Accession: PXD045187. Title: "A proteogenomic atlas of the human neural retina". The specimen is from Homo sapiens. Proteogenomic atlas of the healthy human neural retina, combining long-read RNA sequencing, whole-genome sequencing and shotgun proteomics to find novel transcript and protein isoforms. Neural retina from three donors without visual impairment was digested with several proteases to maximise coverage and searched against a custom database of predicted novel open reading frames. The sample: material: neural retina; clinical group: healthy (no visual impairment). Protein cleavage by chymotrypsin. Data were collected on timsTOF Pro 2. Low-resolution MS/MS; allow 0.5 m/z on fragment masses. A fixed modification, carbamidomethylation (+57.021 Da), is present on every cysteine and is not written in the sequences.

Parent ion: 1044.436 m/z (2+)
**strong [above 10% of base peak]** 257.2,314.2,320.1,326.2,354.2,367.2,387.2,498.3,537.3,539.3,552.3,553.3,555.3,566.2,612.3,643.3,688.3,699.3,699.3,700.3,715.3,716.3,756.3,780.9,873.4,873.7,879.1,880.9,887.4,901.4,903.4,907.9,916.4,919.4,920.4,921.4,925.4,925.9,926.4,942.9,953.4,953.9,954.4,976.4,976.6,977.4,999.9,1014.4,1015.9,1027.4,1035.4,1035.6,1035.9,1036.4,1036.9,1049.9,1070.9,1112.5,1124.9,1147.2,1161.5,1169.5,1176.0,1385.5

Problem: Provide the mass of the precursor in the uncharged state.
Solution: 2086.857 Da, the result of (m/z minus 1.00728) times 2.

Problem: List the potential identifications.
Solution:
* GQPAGSGGSGYGPQGDYGQQGY - 0.99

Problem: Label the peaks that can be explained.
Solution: 367.2: y3, 552.3: y5, 715.3: y6, 887.4: y8, 1112.5: y10, 1169.5: y11, 354.2: b4, 498.3: b6, 555.3: b7, 612.3: b8, 699.3: b9, 756.3: b10, 919.4: b11, 976.4: b12, 537.3: b7-H2O, 901.4: b11-H2O, 326.2: a4, 1035.9: p-H2O++, 553.3: y5 iso1, 700.3: b9 iso1, 716.3: y6 iso1, 920.4: b11 iso1

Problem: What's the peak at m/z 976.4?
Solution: Peak at m/z 976.4, assigned b12: the first 12 residues (GQPAGSGGSGYG), charge 1+.

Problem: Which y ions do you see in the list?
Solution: y3, y5, y6, y8, y10 and y11.

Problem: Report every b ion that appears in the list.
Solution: b4, b6, b7, b8, b9, b10, b11 and b12.